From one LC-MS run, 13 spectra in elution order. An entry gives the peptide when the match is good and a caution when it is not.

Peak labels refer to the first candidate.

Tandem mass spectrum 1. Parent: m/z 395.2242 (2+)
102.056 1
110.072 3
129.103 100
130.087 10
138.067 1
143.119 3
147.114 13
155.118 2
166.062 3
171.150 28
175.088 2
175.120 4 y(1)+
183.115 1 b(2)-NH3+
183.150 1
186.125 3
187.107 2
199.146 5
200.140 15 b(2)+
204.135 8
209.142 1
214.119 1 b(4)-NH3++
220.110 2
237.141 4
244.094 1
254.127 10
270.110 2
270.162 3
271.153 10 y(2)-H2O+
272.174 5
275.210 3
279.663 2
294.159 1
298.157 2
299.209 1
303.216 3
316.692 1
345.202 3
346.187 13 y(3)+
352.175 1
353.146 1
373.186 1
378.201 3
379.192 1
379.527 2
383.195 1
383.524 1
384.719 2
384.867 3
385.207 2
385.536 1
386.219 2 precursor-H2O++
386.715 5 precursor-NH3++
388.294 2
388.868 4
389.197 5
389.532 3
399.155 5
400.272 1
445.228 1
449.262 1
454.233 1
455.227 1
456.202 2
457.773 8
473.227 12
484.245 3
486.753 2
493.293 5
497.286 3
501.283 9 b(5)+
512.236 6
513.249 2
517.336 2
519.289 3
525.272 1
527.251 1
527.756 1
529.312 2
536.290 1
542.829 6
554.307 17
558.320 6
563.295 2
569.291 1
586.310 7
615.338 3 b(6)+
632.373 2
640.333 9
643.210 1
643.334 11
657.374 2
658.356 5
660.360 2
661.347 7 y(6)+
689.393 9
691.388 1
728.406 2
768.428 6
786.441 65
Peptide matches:
1) KALMGNR, 55%

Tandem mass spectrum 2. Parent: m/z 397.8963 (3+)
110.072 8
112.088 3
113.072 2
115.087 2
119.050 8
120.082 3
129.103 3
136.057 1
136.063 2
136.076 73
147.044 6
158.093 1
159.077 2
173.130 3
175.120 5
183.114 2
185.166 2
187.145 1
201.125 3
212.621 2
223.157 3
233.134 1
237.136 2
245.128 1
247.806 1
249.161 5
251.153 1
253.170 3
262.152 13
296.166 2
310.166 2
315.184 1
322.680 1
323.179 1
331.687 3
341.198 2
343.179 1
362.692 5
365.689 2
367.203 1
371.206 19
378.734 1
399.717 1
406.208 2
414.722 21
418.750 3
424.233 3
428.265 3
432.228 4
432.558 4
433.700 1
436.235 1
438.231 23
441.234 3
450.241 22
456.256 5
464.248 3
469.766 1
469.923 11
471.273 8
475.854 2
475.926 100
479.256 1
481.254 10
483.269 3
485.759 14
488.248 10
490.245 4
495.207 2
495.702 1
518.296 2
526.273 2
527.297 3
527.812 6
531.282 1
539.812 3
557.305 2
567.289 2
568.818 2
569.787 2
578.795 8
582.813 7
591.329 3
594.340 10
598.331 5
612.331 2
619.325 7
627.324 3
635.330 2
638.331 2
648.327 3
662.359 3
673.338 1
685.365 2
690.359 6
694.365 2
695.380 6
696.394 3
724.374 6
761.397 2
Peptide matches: no confident match

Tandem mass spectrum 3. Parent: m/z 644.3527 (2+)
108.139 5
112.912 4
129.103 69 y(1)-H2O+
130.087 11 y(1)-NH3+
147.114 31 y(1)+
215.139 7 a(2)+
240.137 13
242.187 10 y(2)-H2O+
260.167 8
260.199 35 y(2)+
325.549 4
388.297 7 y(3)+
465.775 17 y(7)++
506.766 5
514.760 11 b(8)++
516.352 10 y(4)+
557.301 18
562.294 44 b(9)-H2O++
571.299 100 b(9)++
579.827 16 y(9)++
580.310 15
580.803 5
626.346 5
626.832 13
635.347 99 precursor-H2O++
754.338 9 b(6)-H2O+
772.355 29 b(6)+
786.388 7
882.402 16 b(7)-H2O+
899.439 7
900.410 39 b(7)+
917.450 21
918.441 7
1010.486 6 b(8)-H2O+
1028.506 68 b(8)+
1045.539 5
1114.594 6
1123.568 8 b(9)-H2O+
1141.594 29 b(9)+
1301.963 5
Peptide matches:
1) ELDREEQKLK, 95%

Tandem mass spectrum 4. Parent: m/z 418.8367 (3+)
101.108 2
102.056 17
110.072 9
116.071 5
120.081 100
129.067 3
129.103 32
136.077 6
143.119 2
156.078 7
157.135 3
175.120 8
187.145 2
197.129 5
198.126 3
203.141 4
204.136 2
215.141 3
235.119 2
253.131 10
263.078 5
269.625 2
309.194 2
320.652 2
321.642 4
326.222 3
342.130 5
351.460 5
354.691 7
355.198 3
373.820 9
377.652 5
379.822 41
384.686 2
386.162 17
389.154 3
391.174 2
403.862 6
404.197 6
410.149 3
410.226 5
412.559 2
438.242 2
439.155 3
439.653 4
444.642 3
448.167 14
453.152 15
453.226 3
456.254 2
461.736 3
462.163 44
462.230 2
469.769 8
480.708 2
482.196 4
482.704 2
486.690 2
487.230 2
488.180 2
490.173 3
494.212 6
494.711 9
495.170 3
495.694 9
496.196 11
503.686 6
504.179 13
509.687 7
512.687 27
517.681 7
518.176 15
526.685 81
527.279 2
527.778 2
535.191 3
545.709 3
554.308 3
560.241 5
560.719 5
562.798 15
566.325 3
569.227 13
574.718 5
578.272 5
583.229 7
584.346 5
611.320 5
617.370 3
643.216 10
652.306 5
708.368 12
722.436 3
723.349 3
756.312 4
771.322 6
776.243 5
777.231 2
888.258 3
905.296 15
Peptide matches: no reliable match

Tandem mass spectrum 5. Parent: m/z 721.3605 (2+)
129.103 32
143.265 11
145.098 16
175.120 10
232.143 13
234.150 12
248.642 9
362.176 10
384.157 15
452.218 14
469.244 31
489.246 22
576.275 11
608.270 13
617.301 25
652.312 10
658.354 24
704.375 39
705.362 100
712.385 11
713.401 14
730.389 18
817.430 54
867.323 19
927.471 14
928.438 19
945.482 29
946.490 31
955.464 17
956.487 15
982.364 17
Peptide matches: no confident match

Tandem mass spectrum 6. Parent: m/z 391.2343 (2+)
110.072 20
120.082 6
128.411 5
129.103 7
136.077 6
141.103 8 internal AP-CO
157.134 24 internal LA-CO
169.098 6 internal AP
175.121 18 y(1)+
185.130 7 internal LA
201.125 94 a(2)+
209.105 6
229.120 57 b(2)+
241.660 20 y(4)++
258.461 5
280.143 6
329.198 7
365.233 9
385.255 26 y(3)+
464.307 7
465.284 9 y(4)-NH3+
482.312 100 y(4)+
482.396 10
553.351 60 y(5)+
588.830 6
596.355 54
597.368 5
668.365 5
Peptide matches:
1) DLAPPLR, 70%

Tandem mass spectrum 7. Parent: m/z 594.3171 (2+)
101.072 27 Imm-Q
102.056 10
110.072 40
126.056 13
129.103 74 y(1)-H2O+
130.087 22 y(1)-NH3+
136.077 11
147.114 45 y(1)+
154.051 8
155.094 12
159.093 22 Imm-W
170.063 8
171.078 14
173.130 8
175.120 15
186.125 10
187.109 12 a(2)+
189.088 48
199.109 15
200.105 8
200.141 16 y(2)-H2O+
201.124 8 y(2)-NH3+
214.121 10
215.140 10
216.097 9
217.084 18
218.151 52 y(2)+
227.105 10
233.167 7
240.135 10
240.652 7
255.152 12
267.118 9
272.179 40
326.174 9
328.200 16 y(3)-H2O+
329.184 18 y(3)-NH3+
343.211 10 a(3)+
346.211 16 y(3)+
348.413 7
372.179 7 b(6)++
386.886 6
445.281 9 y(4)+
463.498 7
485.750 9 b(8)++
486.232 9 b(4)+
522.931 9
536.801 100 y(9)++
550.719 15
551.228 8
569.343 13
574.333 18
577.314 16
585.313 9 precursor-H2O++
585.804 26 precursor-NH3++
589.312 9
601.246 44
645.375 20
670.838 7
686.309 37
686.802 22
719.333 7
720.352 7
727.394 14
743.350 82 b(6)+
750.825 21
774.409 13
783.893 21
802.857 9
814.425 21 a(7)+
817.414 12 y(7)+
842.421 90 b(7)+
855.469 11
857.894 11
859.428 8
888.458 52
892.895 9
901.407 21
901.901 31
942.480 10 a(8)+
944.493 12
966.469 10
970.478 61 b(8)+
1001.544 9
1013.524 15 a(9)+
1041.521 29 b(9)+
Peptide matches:
1) DVRDWAVQAK, 95%

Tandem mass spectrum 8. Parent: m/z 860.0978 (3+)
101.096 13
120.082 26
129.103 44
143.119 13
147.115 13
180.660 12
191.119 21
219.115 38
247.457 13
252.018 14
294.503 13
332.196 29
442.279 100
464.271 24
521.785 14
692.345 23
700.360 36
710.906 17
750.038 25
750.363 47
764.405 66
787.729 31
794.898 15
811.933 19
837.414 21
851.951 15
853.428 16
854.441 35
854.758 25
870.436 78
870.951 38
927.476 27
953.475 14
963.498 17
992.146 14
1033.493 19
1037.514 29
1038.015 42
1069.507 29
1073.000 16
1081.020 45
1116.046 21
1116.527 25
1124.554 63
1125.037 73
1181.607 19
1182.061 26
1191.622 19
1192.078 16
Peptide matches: unassigned

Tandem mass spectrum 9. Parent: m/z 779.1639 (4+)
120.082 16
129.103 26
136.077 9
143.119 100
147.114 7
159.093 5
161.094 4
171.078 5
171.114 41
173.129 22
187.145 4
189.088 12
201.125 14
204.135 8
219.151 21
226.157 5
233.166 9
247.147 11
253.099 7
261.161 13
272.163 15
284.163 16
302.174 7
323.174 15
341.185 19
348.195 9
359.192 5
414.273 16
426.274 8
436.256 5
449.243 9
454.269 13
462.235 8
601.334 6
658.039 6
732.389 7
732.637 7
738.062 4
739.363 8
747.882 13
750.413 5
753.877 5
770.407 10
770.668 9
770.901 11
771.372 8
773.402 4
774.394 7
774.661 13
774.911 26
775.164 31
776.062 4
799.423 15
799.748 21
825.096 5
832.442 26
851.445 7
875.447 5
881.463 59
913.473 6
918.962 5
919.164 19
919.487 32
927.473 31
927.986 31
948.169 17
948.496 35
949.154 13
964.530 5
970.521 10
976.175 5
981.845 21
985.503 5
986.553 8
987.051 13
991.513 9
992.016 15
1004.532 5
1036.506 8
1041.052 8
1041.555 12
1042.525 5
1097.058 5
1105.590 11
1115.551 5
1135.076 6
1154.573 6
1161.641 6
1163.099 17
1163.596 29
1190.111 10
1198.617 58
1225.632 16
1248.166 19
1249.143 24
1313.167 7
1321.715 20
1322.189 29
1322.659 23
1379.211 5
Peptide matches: no peptide assigned

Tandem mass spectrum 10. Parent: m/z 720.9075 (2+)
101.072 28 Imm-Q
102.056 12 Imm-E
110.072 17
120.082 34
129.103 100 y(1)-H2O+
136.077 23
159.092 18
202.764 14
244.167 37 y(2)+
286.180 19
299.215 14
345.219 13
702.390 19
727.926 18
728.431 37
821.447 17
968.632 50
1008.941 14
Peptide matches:
1) KSGMQPGEIRLPK, 55%

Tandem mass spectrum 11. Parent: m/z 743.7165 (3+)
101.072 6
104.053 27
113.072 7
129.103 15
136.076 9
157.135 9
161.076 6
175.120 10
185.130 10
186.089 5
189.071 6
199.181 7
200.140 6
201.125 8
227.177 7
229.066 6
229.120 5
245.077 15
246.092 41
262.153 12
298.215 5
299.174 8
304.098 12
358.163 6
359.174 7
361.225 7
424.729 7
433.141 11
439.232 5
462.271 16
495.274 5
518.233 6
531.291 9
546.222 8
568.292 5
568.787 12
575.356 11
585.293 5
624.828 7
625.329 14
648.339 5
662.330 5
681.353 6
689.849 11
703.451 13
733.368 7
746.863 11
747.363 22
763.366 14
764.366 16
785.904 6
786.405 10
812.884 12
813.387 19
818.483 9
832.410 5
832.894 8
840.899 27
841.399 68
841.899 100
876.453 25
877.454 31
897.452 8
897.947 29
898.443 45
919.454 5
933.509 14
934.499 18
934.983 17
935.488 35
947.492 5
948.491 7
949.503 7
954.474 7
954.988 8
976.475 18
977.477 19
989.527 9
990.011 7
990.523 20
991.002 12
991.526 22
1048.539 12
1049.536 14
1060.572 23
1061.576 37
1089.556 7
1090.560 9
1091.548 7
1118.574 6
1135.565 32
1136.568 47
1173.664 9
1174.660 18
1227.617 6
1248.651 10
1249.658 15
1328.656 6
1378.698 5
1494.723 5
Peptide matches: none found
Several fragments fit a peptide of similar m/z: YKDLQDIIAILGMDELSDDDKLTVSR/4 at m/z 742.39, with y(1)+ 175.120, y(2)+ 262.153, b(5)+ 648.339, y(6)+ 703.451, b(6)+ 763.366, b(8)+ 989.527, b(9)+ 1060.572, y(10)+ 1135.565, y(11)+ 1248.651

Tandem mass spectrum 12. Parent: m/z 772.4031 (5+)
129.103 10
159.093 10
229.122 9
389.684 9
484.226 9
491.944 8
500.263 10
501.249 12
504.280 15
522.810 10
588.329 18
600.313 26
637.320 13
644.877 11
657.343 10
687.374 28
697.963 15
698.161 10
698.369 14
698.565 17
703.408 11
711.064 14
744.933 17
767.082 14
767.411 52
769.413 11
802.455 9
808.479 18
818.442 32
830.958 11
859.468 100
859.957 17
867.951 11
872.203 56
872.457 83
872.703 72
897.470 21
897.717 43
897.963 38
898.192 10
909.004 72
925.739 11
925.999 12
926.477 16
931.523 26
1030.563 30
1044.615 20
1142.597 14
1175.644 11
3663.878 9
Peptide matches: unidentified
Several fragments fit a peptide of similar m/z: WADKVGGDISIMLLDKASLER/3 at m/z 773.08, with b(4)+ 501.249, y(4)+ 504.280, b(5)+ 600.313, y(6)+ 703.408, y(7)+ 818.442, y(8)+ 931.523, y(10)+ 1175.644

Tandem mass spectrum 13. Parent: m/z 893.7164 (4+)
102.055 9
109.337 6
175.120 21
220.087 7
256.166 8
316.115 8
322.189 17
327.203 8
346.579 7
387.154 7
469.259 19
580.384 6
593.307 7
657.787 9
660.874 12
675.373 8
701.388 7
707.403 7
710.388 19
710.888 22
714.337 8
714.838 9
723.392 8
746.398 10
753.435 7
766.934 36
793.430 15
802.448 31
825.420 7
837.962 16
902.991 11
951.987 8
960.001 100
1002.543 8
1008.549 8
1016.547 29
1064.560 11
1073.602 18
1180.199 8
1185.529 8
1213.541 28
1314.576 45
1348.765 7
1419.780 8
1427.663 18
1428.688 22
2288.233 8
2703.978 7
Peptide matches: unknown

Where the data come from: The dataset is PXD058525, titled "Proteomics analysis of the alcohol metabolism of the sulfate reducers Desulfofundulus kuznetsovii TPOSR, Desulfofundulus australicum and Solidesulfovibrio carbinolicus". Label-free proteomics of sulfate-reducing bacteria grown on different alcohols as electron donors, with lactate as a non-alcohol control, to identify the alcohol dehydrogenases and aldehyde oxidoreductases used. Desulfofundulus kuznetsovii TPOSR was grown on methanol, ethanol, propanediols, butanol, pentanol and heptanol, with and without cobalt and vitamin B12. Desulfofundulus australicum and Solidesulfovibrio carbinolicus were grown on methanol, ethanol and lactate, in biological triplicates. The sample: material: cells; genotype: wild type; treatment: electron donor: ethanol; dose: 20 mM; medium: sulfate basal medium with cobalt and vitamin B12; time: mid-exponential phase. Protein digestion was performed with trypsin. The fragmentation method was HCD, and the measurements were made on Orbitrap Exploris 480.